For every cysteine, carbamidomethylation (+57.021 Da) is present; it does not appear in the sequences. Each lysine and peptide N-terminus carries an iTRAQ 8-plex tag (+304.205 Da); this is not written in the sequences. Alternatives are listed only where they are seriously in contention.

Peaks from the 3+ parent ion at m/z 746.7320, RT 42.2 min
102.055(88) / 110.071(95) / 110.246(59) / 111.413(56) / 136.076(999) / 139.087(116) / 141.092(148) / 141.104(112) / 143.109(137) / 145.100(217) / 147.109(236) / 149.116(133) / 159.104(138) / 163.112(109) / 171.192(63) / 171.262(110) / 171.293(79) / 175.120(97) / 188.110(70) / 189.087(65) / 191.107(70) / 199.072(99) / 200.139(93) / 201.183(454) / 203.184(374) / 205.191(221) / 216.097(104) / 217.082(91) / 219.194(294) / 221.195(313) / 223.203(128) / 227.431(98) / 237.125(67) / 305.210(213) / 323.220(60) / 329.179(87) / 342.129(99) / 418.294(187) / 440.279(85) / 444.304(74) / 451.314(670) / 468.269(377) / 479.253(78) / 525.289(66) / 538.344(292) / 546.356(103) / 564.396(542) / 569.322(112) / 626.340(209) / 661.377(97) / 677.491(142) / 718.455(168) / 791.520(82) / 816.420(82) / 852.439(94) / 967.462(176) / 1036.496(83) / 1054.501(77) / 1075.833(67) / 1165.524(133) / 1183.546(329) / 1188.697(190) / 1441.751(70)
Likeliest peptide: YTGPEDSEYTNLIK, very strong, 99%
Mods: only the fixed ones
Elemental formula: C86[13C]14H156N22[15N]2O33
Monoisotopic mass: 2237.1677 Da
Precursor mass error: +2.9 ppm
Share of listed intensity explained: 43%
Bonds covered: 11 of 13
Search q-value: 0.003
Measured neutral mass: 2237.174 Da
Peak assignments:
451.31,y1
564.40,y2
677.49,y3
791.52,y4
468.27,b1
569.32,b2
626.34,b3
852.44,b5
967.46,b6
1054.50,b7
1183.55,b8
1036.50,b7-H2O
1165.52,b8-H2O
440.28,a1
329.18,int. TNL
342.13,int. PED
102.06,imm(E)
136.08,imm(Y)
305.21,tag ion

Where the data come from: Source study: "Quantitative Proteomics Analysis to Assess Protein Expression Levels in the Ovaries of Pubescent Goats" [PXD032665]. The sample was taken from Capra hircus. Sample details: strain: Anhui white goat; material: ovary; itraq mix: prepubertal and pubertal ovaries. Proteolysis was carried out with trypsin. MS/MS acquired on Q Exactive HF.